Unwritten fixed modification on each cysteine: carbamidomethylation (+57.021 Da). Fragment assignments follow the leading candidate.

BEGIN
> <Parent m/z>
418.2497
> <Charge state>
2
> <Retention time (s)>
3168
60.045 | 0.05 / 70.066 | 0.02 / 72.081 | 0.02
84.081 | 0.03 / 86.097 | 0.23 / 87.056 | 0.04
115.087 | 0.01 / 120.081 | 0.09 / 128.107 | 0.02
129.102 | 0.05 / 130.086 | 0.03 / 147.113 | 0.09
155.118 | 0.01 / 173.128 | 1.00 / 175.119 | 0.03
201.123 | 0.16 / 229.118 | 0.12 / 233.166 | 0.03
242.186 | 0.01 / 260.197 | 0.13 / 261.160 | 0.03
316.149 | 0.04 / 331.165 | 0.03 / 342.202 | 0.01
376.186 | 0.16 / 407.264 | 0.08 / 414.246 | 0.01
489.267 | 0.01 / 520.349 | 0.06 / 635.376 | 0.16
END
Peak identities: 60.045 -> a1, 84.081 -> immonium K-NH3, 86.097 -> immonium L/I, 120.081 -> immonium F, 129.102 -> y1-H2O, 130.086 -> y1-NH3, 147.113 -> y1, 173.128 -> a2, 201.123 -> b2, 229.118 -> LD internal, 233.166 -> LF-CO internal, 242.186 -> y2-H2O, 260.197 -> y2, 261.160 -> LF internal, 316.149 -> b3, 342.202 -> LDL internal, 376.186 -> DLF internal, 407.264 -> y3, 489.267 -> LDLF internal, 520.349 -> y4, 635.376 -> y5
Ranked matches:
1. SLDLFLK - 0.99
PTMs: none
Calculated mass: 834.4851 Da
Share of listed intensity explained: 92%
Cleavages seen: 5 of 6
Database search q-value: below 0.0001
Species: Frankia alni
Measured neutral mass: 834.485 Da

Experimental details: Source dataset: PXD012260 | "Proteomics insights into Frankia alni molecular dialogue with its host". Organism(s): Frankia alni ACN14a. Conditions of this sample: strain: ACN14a. Proteolysis was carried out with trypsin. For these measurements the instrument was Q Exactive.